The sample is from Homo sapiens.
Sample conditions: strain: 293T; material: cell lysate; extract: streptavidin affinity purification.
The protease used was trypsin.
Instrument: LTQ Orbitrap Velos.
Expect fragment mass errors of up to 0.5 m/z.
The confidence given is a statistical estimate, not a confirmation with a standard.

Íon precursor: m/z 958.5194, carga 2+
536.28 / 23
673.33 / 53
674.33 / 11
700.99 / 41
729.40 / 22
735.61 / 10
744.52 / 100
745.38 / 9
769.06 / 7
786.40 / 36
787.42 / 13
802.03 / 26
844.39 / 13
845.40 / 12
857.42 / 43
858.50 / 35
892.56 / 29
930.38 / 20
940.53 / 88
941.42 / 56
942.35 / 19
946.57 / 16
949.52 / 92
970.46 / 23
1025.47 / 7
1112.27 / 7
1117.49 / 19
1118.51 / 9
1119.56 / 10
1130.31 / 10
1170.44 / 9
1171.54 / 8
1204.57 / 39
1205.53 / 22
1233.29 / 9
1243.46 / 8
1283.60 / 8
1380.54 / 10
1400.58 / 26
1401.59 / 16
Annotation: y4 (536.28) | y5 (673.33) | y5 isotope (674.33) | y12^2+ (700.99) | y13^2+ (744.52) | y6 (786.40) | y6 isotope (787.42) | y14^2+ (802.03) | y7 (857.42) | parent-H2O^2+ (949.52) | y8 (970.46) | y9 (1117.49) | y9 isotope (1118.51) | y10 (1204.57) | y10 isotope (1205.53) | b12 (1243.46) | b13 (1380.54) | y12 (1400.58) | y12 isotope (1401.59)
Proposed peptides:
1. EAIDSPVSFLALHNQIR(+6) [near certain, 99%]
Molecular formula: C79[13C]6H136N24O26; Monoisotopic mass: 1915.0259 Da; Mass error: -0.9 ppm; Share of listed intensity explained: 60%; Backbone bonds with an ion: 10 of 16; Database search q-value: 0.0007; Protein: Regulator of nonsense transcripts 1 (UPF1, Q92900); Location: 561-577; Measured neutral mass: 1915.024 Da; Stretches of unproven order: E1-I3, P6-V7, N14-R17